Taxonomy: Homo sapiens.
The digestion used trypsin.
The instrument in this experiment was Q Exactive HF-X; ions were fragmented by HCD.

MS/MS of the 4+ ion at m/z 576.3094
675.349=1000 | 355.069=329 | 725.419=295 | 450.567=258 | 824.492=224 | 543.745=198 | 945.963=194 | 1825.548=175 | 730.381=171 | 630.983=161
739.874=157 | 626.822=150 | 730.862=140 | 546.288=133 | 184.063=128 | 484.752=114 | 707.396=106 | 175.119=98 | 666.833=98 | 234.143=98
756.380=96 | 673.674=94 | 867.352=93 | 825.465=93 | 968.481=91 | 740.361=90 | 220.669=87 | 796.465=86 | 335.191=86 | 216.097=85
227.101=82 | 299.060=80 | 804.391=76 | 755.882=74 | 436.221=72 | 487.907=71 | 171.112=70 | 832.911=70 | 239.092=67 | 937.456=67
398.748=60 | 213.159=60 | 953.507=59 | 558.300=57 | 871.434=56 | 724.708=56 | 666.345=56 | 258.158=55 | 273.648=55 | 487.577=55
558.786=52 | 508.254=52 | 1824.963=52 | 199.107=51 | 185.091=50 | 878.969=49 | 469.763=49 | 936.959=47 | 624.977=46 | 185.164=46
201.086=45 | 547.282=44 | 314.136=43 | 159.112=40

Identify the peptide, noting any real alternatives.
LGIKPESVQ[+0.9840]PHRPTTNPNTSK
Estimated confidence: almost certain

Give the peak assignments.
675.35 = y12++, 725.42 = b7+, 450.57 = y12+++, 824.49 = b8+, 945.96 = y17++, 730.38 = y20+++, 630.98 = y17+++, 739.87 = y13++, 626.82 = y11++, 730.86 = y13-H2O++, 546.29 = y5+, 707.40 = b7-H2O+, 666.83 = y12-NH3++, 234.14 = y2+, 673.67 = y18+++, 335.19 = y3+, 216.10 = int. TN, 227.10 = int. PE, 171.11 = b2+, 832.91 = y15++, 937.46 = y17-NH3++, 558.30 = y10++, 666.35 = y12-H2O++, 273.65 = y5++, 199.11 = int. PT, 878.97 = b16++, 936.96 = y17-H2O++, 314.14 = int. PES